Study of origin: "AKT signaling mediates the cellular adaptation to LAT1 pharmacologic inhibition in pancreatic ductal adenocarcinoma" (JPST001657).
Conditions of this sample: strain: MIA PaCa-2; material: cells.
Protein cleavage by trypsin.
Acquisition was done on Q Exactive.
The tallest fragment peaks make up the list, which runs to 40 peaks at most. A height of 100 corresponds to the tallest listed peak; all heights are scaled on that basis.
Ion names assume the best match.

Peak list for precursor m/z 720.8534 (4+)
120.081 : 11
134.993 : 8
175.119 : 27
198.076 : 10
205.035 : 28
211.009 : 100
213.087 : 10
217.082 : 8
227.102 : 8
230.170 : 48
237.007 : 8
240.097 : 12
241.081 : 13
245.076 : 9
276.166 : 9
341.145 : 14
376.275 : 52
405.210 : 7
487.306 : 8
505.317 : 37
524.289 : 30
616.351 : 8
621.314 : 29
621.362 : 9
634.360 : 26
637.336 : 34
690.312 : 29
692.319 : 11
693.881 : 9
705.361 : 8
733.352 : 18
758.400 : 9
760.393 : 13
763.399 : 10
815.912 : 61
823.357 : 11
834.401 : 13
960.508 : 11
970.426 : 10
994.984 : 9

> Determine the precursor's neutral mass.
Take the m/z, subtract 1.00728, multiply what remains by 4, and you get 2879.384 Da.

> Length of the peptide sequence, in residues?
19 residues in total.

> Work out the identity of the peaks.
815.912 is b10^2, 376.275 is y1, 230.170 is cleaved tag, 505.317 is y2, 637.336 is b7^2, 524.289 is b5^2, 690.312 is b4, 634.360 is y3, 763.399 is y4, 758.400 is b9^2, 994.984 is b14^2, 693.881 is b8^2, 245.076 is ED internal, 616.351 is y3-H2O, 487.306 is y2-H2O, 227.102 is PE internal, 217.082 is SE internal

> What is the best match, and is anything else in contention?
[TMT6plex]-ESEDK[TMT6plex]PEIEDVGSDEEEEK[TMT6plex]
Assignment confidence: fairly confident, 90%

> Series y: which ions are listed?
y1, y2, y3 and y4.

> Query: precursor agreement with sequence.
The deviation from the calculated m/z of 720.8577 is -5.9 ppm.

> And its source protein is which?
Heat shock protein HSP 90-alpha (HSP90AA1, P07900), residues 251 to 269.